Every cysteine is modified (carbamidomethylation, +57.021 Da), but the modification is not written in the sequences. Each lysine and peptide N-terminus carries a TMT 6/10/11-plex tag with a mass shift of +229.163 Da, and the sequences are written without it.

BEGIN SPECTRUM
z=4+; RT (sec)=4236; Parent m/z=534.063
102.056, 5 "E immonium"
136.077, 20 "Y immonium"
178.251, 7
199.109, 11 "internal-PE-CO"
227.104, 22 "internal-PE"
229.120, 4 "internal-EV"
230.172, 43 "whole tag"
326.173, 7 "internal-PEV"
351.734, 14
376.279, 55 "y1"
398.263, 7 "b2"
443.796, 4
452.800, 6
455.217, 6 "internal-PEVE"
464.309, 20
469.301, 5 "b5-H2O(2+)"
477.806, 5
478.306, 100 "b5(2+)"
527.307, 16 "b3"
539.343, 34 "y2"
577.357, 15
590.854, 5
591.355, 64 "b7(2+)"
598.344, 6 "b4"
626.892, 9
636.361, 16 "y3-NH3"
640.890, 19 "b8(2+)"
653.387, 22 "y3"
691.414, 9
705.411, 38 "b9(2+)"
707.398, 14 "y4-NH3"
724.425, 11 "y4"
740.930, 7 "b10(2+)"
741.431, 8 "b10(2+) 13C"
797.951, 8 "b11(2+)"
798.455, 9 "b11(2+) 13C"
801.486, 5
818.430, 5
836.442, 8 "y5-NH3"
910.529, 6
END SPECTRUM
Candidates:
#1 PAEAKPEVEANYK 0.99
PTMs: only the fixed ones
Calculated monoisotopic mass: 2132.2086 Da
Matched intensity: 84%
Protein: Urocanate reductase (Dhaf_4309, B8FUP4)
Position in protein: 501-513
Protein's organism: Desulfitobacterium hafniense
Observed mass: 2132.223 Da

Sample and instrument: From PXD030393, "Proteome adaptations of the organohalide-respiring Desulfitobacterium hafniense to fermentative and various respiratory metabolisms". The material is from Desulfitobacterium hafniense DCB-2. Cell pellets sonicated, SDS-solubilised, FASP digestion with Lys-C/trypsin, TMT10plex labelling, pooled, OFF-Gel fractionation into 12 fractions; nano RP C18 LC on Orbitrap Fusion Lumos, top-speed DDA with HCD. Sample conditions: strain: DCB-2; material: cells; extract: OFF-Gel peptide fraction; fraction: 03. Protease for the digest: trypsin. Instrument: Orbitrap Fusion Lumos, HCD.